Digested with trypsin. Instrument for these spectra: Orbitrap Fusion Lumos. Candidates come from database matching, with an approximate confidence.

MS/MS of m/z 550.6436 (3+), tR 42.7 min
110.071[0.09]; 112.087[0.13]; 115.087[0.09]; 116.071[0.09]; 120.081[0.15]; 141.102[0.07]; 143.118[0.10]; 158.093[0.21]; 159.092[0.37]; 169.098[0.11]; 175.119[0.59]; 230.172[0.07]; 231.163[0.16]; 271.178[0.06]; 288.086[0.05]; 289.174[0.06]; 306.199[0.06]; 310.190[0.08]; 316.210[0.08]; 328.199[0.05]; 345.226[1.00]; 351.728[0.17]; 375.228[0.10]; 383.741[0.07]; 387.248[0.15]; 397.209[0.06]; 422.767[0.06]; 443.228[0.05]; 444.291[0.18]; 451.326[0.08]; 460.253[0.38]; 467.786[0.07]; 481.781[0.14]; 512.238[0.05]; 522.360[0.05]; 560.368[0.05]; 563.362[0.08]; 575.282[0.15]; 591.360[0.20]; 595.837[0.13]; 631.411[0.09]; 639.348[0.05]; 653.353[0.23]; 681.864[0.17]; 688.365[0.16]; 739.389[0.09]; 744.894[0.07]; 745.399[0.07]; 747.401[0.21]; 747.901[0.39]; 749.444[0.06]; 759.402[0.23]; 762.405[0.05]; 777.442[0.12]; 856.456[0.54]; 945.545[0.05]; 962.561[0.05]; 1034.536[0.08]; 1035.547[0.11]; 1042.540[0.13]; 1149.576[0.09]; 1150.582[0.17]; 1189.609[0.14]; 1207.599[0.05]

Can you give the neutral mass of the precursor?
The calculation (m/z − 1.00728) × 3 returns 1648.909 Da.

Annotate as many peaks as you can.
175.119 = y_1 +R; 345.226 = y_3 +GL; 460.253 = y_4 +D; 575.282 = y_5 +D; 688.365 = y_6 +I; 759.402 = y_7 +A; 856.456 = y_8 +P; 1042.540 = y_9 +W; 1189.609 = y_10 +F; 397.209 = y_10(3+); 231.163 = b_1(2+) +[+304.2071]-R; 962.561 = b_5; 481.781 = b_5(2+); 595.837 = b_7(2+) +ID; 653.353 = b_8(2+) +D; 681.864 = b_9(2+) +G; 158.093 = y_1-NH3; 271.178 = y_2-NH3; 328.199 = y_3-NH3; 443.228 = y_4-NH3; 591.360 = b_2-NH3; 777.442 = b_3-NH3; 141.102 = PA-CO internal; 169.098 = PA internal; 288.086 = DDG internal; 512.238 = PAIDD internal; 112.087 = immonium R-NH3; 120.081 = immonium F; 159.092 = immonium W

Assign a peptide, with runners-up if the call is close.
[+304.2071]-RFWPAIDDGLR (confident)